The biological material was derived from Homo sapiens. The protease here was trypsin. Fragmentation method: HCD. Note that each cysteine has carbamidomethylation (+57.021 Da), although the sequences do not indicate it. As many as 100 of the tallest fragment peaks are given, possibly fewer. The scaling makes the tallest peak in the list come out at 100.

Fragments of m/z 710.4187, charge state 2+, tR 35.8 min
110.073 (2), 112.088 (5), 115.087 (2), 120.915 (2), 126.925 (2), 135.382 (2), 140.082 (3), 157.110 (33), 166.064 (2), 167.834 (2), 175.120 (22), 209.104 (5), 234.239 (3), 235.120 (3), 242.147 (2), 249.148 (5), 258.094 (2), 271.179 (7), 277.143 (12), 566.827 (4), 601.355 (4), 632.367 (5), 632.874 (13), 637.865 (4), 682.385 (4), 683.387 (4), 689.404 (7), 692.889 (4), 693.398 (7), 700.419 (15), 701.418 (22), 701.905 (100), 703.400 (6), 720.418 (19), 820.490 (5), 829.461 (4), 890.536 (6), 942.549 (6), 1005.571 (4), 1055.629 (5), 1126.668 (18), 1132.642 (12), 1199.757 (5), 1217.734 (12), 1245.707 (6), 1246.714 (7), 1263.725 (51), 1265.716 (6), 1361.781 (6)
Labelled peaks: y1 +R 175.120; y6 601.355; y7 +V 700.419; y8 +E 829.461; y9 +L 942.549; y10 +I 1055.629; y11 +A 1126.668; y12 +H 1263.725; y12(2+) 632.367; b6 720.418; b8 +VA 890.536; b11 +GGQ 1132.642; b11(2+) 566.827; b12 +L 1245.707; y1-H2O 157.110; y2-NH3 271.179; y7-NH3 683.387; y12-NH3 1246.714; b2-NH3 277.143; b6-NH3 703.400; prec-H2O(2+) 701.418; prec-NH3(2+) 701.905; internal HA 209.104; H immonium 110.073; R-NH3 immonium 112.088
Putative peptide: RHAILEVAGGQLR [confident, 99%]
Mods: none; Theoretical neutral mass: 1418.8106 Da; Explained intensity: 78%; From protein: Aprataxin and PNK-like factor (APLF, Q8IW19); Taxon: Homo sapiens; Residues whose order the peaks leave open: G9-Q11